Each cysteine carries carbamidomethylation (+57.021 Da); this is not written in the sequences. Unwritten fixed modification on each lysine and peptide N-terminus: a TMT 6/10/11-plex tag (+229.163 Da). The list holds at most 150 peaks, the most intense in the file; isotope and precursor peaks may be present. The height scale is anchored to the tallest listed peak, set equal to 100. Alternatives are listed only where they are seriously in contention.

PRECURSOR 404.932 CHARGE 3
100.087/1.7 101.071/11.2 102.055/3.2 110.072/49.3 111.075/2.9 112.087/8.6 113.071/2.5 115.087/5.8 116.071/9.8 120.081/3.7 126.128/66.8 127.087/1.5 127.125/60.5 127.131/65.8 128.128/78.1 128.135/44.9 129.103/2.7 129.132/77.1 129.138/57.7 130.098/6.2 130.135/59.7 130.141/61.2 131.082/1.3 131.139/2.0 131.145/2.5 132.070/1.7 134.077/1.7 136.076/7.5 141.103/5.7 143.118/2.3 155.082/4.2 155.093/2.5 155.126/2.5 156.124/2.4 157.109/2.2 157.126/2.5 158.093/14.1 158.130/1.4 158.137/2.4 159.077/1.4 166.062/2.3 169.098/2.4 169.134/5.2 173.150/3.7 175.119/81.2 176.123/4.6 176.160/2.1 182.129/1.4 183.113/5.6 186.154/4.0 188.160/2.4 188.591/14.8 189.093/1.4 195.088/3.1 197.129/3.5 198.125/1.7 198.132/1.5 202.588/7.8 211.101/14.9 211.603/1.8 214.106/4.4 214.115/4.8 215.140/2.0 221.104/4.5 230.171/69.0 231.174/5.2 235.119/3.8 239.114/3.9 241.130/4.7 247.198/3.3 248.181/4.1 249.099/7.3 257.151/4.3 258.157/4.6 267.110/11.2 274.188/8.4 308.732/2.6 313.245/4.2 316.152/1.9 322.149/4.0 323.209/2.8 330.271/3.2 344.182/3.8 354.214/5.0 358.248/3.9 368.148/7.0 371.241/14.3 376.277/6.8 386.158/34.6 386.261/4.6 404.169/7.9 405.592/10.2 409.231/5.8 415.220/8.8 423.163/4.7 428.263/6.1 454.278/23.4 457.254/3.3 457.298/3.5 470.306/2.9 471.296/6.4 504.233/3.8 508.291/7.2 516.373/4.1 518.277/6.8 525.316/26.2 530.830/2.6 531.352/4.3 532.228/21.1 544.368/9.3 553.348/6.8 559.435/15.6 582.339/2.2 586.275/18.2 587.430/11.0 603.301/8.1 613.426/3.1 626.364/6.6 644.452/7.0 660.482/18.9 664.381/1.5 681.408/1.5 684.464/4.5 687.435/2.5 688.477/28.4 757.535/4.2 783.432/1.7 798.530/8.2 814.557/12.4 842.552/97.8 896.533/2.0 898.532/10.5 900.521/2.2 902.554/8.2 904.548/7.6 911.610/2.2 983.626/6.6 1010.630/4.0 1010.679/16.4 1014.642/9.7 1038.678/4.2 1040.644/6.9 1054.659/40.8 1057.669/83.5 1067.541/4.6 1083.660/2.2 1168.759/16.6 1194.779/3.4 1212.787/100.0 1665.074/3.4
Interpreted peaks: 112.087 = immonium R-NH3, 126.128 = reporter ion, 127.125 = reporter ion, 127.131 = reporter ion, 128.128 = reporter ion, 128.135 = reporter ion, 129.132 = reporter ion, 129.138 = reporter ion, 130.135 = reporter ion, 130.141 = reporter ion, 131.139 = reporter ion, 131.145 = reporter ion, 157.109 = y1-H2O, 158.093 = y1-NH3, 175.119 = y1, 176.123 = y1 13C, 230.171 = intact tag, 231.174 = intact tag 13C, 274.188 = y2, 354.214 = y3-NH3, 371.241 = y3, 428.263 = y4, 470.306 = b5++, 508.291 = y5-NH3, 525.316 = y5, 559.435 = a1, 587.430 = b1, 626.364 = y6, 660.482 = a2, 688.477 = b2, 757.535 = a3, 814.557 = a4, 842.552 = b4, 1010.679 = a6, 1038.678 = b6, 1212.787 = precursor
Assignment: KTPGPVR - 99%
Modifications: only the fixed ones | Matched intensity: 60% | Bonds covered: 6 of 6 | Protein's organism: Homo sapiens | Precursor neutral mass: 1211.774 Da | Order not shown by the fragments: none

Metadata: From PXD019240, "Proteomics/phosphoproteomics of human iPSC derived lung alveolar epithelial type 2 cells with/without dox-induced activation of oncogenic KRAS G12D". Sampled organism(s): Homo sapiens. Conditions of this sample: strain: iPSC line with NKX2-1 GFP and SFTPC tdTomato reporters; material: iPSC-derived alveolar epithelial type 2 cells; genotype: doxycycline-inducible KRAS G12D in AAVS1; extract: whole proteome; tmt mix: doxycycline vs vehicle. Protease: trypsin. Mass spectrometer: Q Exactive HF-X. Multiply charged fragments may be listed at their singly charged m/z, since the data were charge-deconvoluted.